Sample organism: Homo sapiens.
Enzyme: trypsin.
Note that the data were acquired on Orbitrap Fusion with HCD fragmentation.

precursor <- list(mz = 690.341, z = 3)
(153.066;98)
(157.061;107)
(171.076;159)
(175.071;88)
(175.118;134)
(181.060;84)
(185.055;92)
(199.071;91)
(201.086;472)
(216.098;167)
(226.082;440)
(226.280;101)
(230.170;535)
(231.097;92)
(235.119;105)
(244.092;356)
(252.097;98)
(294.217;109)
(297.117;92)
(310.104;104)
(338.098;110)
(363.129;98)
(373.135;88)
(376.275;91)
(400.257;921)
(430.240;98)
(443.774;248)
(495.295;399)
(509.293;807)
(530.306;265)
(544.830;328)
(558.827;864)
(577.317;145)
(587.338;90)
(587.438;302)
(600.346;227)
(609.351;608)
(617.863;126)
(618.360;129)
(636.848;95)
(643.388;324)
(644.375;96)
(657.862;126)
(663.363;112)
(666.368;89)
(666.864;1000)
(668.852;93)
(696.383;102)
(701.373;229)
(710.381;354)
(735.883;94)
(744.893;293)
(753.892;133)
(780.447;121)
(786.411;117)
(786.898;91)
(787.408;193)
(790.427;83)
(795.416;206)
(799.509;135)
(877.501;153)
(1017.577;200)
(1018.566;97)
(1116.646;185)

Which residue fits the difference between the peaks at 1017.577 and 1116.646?
The observed gap, 99.069, agrees with the residue mass of valine (V), 99.068.

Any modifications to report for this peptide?
Yes, the peptide carries a TMT 6/10/11-plex tag on the N-terminus, a TMT 6/10/11-plex tag on K1 and deamidation on N8.

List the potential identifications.
[TMT6plex]-K[TMT6plex]PDSMVTN[Deamidated]SSTENEA, confident

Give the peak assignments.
{"b8²⁺": 666.864, "b3²⁺": 400.257, "b6²⁺": 558.827, "b5²⁺": 509.293, "b7²⁺": 609.351, "whole tag": 230.170, "y2-H2O": 201.086, "EN-H2O internal": 226.082, "EN internal": 244.092, "b9²⁺": 710.381, "b10-H2O²⁺": 744.893, "b4²⁺": 443.774, "b9-H2O²⁺": 701.373, "b7-H2O²⁺": 600.346, "b11-H2O²⁺": 795.416, "b5": 1017.577, "b6": 1116.646, "EN-CO internal": 216.098, "b3": 799.509, "b10²⁺": 753.892, "b8-H2O²⁺": 657.862, "b1²⁺": 294.217, "SS-H2O internal": 157.061, "TE internal": 231.097, "SS internal": 175.071, "ENE internal": 373.135}

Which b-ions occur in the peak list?
b1, b3, b4, b5, b6, b7, b8, b9 and b10.

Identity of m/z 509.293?
That peak, m/z 509.293, is b5²⁺: the first 5 residues (KPDSM), charge 2+.

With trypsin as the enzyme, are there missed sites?
None.

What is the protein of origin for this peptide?
Cytoplasmic dynein 1 light intermediate chain 2 (DYNC1LI2, O43237), residues 478 to 492.